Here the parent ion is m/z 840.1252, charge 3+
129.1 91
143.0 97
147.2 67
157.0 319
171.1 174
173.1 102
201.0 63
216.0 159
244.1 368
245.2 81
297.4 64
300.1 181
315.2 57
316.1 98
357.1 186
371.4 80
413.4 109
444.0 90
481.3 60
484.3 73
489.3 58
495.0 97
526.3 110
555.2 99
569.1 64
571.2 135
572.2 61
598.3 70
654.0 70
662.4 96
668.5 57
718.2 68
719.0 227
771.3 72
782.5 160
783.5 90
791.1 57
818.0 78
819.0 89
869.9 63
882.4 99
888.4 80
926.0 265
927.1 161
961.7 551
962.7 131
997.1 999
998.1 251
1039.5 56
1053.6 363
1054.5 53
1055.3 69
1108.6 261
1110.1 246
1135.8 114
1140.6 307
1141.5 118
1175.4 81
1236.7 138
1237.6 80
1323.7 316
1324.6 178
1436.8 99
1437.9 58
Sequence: GLELLAASEAPRAVPGQVQASGTPAK
Posterior probability: 0.98
Other possibilities: -
PTMs: none
Theoretical neutral mass: 2517.3551 Da
Mass error: -0.5 ppm
Matched intensity: 47%
Source protein: Active regulator of SIRT1 (Rps19bp1, Q8C6B9)
Residues: 9-34
Protein's organism: Mus musculus
Neutral mass: 2517.354 Da
Marked peaks: 147.2 y1, 315.2 y3, 316.1 y7^2+, 1140.6 y12, 571.2 y12^2+, 782.5 y16^2+, 818.0 y17^2+, 882.4 y18^2+, 926.0 y19^2+, 961.7 y20^2+, 997.1 y21^2+, 1053.6 y22^2+, 1110.1 y23^2+, 171.1 b2, 300.1 b3, 413.4 b4, 526.3 b5, 668.5 b7, 129.1 y1-H2O, 201.0 y2-NH3, 143.0 a2, 1141.5 y12 isotope

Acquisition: Species: Mus musculus. The study seeks binding partners of the synaptic protein CTNND2 (delta-catenin) in developing synapses. Synaptic membrane fractions from postnatal day 15 mouse brains were immunoprecipitated with an anti-CTNND2 antibody or control rabbit IgG, and the bound proteins were identified by LC-MS/MS. Recorded for this sample: strain: Swiss; material: brain synaptic membrane fraction; time: postnatal day 15. Cleaved with trypsin. Instrument: Orbitrap Fusion (fragmentation by HCD). The fragment scans are low resolution (about ±0.5 m/z).